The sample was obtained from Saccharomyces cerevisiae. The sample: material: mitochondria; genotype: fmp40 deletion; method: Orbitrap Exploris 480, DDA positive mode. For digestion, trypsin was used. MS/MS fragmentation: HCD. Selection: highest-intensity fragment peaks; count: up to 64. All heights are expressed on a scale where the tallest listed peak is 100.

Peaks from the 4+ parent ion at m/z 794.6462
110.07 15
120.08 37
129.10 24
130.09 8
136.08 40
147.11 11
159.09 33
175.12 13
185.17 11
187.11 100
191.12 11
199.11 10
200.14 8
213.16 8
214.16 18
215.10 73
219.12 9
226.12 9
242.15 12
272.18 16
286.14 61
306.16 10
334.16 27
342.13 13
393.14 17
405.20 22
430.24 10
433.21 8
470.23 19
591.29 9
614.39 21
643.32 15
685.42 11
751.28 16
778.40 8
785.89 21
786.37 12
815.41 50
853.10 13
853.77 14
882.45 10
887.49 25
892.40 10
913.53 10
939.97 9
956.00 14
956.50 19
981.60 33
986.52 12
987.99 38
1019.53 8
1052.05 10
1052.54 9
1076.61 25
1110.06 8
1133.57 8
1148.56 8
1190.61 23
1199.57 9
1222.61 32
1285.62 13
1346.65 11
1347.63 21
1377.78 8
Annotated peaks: 175.12 y(1) +R, 1019.53 y(8), 1148.56 y(9) +E, 1285.62 y(10) +H, 643.32 y(10)^2, 987.99 y(16)^2, 1052.05 y(17)^2 +K, 1222.61 y(20)^2 +PED, 815.41 y(20)^3, 853.10 y(21)^3 +L, 215.10 b(2) +DV, 286.14 b(3) +A, 433.21 b(4) +F, 956.00 y(16)-CH4SO^2, 1190.61 y(20)-CH4SO^2, 187.11 a(2), 191.12 int(AF-CO), 219.12 int(AF), 306.16 int(FW-CO), 334.16 int(FW), 342.13 int(PED), 405.20 int(AFW), 470.23 int(PEDK), 591.29 int(PDIHQ), 110.07 Imm-H, 120.08 Imm-F, 159.09 Imm-W, 956.50 y(16)-CH4SO^2 iso1
Proposed sequence: DVAFWLPEDKPDIHQVHENDLM(ox)EIIR, probability 0.90
Elemental formula: C142H215N37O44S
Calculated mass: 3174.5444 Da
Explained intensity: 58%
Bonds covered: 11 of 25
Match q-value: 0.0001
Taxon: Saccharomyces cerevisiae
Order not shown by the fragments: D1-V2, P7-D9, P11-V16, N19-I25